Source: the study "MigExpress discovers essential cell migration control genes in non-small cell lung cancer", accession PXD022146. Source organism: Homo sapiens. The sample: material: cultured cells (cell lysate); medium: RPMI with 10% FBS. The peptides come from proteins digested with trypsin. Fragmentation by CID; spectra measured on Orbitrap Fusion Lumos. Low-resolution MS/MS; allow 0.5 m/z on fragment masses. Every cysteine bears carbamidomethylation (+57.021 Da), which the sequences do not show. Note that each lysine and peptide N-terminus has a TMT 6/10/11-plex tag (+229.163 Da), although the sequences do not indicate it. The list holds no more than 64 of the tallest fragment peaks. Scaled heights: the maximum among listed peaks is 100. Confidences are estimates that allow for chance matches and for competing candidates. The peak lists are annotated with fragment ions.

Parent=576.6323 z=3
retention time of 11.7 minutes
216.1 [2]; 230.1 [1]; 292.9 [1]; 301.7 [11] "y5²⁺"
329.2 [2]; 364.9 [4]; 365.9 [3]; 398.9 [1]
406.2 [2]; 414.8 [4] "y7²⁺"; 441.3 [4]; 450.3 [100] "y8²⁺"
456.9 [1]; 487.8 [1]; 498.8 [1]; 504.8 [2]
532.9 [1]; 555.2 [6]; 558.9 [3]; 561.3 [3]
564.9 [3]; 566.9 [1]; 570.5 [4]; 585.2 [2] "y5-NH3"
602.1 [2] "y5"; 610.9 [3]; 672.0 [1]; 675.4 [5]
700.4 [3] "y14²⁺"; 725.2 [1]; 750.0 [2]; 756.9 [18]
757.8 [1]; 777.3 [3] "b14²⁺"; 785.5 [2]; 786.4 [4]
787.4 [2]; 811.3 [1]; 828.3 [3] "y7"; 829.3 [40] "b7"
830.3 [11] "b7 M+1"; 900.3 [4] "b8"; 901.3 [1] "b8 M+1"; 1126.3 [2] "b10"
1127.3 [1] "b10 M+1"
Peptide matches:
1. VGPSSGDAPEPSSRR (confidence 0.90)
Modifications: only the fixed ones | Molecular formula: C68[13C]4H119N22[15N]O26 | Calculated mass: 1726.8801 Da | Precursor mass error: -2.9 ppm | Protein: Leucine zipper protein 1 (LUZP1, Q86V48) | Location: 978-992